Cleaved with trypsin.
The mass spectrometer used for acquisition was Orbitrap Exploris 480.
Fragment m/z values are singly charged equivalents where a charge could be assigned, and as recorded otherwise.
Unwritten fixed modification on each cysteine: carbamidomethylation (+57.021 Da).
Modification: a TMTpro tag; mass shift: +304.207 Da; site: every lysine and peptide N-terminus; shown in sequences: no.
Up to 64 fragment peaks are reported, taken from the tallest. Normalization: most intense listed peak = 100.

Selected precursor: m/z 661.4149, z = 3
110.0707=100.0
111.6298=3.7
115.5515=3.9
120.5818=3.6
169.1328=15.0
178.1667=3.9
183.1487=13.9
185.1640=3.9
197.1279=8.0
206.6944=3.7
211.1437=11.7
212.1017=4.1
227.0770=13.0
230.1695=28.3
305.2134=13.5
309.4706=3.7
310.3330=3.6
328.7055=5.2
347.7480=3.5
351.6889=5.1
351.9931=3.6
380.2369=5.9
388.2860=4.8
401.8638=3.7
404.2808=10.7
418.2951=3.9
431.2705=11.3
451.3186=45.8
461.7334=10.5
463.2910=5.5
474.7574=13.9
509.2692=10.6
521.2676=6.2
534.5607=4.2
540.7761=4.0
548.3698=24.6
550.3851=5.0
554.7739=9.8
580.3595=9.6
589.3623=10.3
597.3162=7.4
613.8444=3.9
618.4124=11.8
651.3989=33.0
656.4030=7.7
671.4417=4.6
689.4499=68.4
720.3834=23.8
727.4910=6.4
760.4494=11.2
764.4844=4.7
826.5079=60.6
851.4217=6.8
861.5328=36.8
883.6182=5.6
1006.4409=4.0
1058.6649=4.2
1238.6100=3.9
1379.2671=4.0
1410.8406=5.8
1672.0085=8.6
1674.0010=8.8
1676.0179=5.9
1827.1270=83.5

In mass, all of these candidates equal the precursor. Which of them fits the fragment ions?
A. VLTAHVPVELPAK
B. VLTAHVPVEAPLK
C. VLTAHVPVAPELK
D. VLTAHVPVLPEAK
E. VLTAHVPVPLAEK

Answer: E, VLTAHVPVPLAEK.

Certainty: 99%
Interpreted peaks:
Imm-H 110.0707
int(VP-CO) 169.1328
int(PL-CO) 183.1487
int(VP) 197.1279
int(PL) 211.1437
cleaved tag 305.2134
b1 404.2808
y5^2+ 431.2705
y1 451.3186
b6^2+ 463.2910
y2 580.3595
b3 618.4124
y3 651.3989
b4-H2O 671.4417
b4 689.4499
y4 764.4844
b5 826.5079
y5 861.5328